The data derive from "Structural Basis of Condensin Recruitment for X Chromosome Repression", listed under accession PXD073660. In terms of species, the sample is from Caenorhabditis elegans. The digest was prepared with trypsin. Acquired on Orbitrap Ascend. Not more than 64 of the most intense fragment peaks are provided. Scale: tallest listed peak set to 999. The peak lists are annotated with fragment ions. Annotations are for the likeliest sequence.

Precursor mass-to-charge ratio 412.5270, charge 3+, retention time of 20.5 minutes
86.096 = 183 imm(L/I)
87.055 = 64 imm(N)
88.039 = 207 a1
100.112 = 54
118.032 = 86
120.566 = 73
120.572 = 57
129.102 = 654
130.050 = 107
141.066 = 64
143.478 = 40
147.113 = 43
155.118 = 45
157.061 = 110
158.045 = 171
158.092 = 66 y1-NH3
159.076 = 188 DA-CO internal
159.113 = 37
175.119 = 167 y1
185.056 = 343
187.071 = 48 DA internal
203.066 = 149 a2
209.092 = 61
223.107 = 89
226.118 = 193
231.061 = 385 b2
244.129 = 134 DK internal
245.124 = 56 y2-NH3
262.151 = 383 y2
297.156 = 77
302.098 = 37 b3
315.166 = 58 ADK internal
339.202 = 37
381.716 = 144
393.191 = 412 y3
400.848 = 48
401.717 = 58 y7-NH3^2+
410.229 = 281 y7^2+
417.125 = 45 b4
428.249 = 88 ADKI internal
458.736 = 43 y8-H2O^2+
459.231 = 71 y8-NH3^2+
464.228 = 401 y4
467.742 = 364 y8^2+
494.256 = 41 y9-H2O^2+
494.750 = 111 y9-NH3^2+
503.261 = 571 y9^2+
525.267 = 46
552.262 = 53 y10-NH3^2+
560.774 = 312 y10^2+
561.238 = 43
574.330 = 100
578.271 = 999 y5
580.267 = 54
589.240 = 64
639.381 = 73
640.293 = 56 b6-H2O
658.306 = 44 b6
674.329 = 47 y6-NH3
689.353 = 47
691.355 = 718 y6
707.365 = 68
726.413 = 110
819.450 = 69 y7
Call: N(deam)DADKINAMSR
Probability correct: 99%
Other possibilities: none close
Calculated monoisotopic mass: 1234.5612 Da | Matched intensity: 69% | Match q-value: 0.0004 | From protein: Condensin complex subunit capg-1 (capg-1, G5EFJ4) | Protein positions: 519-529 | Organism: Caenorhabditis elegans | Measured neutral mass: 1234.559 Da